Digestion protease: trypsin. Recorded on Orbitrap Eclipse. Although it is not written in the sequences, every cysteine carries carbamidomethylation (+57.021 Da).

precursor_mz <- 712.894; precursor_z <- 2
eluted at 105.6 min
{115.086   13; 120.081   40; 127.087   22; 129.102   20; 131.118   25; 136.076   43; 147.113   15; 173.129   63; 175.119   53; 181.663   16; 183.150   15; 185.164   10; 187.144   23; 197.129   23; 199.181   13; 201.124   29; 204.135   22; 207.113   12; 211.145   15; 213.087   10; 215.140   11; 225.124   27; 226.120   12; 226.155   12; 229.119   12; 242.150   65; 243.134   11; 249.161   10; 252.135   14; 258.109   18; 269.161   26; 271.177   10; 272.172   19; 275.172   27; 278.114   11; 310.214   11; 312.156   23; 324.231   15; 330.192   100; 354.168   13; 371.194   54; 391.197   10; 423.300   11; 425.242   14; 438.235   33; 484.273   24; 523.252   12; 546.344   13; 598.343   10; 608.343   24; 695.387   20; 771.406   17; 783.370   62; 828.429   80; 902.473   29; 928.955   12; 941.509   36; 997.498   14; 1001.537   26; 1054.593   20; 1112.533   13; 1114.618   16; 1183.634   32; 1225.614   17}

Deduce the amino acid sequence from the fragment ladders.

The 2+ precursor ion, m/z 712.894, has neutral mass 1423.773 Da.

y ions in order from the C-terminus, measured from water plus a proton (19.018):
y1 147.113: +128.095 = K
y2 204.135: +57.022 = G
y3 275.172: +71.037 = A
y4 438.235: +163.063 = Y
y6 608.343: +170.108 = possibly A + V, or G + L/I (order not shown)
y7 771.406: +163.063 = Y
y8 828.429: +57.023 = G
y9 941.509: +113.080 = L/I
y10 1054.593: +113.084 = L/I
y11 1183.634: +129.041 = E
End of the y ladder to MH+: 241.15 = possibly L/I + Q (order not shown)

Reading the b ions from the N-terminus, with a proton (1.007) as the start:
b2 242.150: +241.143 = possibly L/I + Q (order not shown)
b3 371.194: +129.044 = E
b4 484.273: +113.079 = L/I

Putting the steps together: [gap 241.143]ELLGY[gap 170.108]YAGK. This is not a full sequence. Each L may be isoleucine.

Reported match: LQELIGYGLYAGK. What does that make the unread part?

The gap of 241.143 is LQ, calculated 241.143.
The gap of 170.108 is GL, calculated 170.106.
Peptide mass: 1423.771 Da (calculated).

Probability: 99%
Interpreted peaks: 828.43 (y8), 242.15 (b2), 371.19 (b3), 136.08 (immonium Y), 941.51 (y9), 438.24 (y4), 1183.63 (y11), 225.12 (b2-NH3), 275.17 (y3), 608.34 (y6), 484.27 (b4), 204.14 (y2), 129.10 (y1-H2O), 1054.59 (y10), 771.41 (y7), 147.11 (y1), 354.17 (b3-NH3), 278.11 (internal GYG), 391.20 (internal IGYG)